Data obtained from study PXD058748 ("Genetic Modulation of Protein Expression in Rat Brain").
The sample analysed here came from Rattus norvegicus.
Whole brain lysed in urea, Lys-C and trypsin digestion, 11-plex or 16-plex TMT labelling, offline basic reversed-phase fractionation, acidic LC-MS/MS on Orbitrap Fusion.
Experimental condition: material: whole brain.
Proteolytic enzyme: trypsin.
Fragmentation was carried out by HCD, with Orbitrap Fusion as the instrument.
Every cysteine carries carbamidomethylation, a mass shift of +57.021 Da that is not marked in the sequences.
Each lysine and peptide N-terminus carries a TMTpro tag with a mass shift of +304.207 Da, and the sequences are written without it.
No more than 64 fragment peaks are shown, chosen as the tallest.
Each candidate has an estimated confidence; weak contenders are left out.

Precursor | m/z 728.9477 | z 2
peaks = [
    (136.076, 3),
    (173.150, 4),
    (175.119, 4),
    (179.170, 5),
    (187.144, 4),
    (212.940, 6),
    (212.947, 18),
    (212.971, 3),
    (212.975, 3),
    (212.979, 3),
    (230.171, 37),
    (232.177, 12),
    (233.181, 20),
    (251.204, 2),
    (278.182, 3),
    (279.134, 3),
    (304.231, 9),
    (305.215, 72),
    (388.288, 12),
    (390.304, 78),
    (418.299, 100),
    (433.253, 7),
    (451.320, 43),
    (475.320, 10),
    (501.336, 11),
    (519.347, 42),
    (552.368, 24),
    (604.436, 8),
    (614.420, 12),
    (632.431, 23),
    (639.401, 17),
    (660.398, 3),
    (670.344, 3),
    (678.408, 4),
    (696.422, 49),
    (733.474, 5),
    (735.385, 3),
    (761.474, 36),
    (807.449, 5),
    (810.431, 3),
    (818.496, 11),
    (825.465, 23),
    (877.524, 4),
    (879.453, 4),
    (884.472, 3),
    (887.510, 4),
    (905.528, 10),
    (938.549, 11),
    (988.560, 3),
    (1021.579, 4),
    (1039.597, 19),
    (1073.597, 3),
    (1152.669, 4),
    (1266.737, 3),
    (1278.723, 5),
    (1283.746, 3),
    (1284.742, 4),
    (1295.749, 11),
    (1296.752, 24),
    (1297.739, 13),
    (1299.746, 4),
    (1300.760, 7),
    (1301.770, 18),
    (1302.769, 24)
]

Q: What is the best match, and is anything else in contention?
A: ITLEGSTK [99%]

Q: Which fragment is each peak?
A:
418.299 → b1
390.304 → a1
305.215 → intact tag
696.422 → y4
451.320 → y1
519.347 → b2
761.474 → b4
552.368 → y2
825.465 → y5
632.431 → b3
1039.597 → y7
639.401 → y3
614.420 → b3-18
938.549 → y6
501.336 → b2-18
818.496 → b5
905.528 → b6
604.436 → a3
733.474 → a4
807.449 → y5-18
887.510 → b6-18
1021.579 → y7-18
678.408 → y4-18
988.560 → b7-18

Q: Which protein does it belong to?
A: Sodium channel regulatory subunit beta-4 (Scn4b, Q7M730), residues 101 to 108.

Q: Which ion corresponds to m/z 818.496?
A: For m/z 818.496, the assignment is b5: the first 5 residues (ITLEG), charge 1+.

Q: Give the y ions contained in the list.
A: y1, y2, y3, y4, y5, y6 and y7.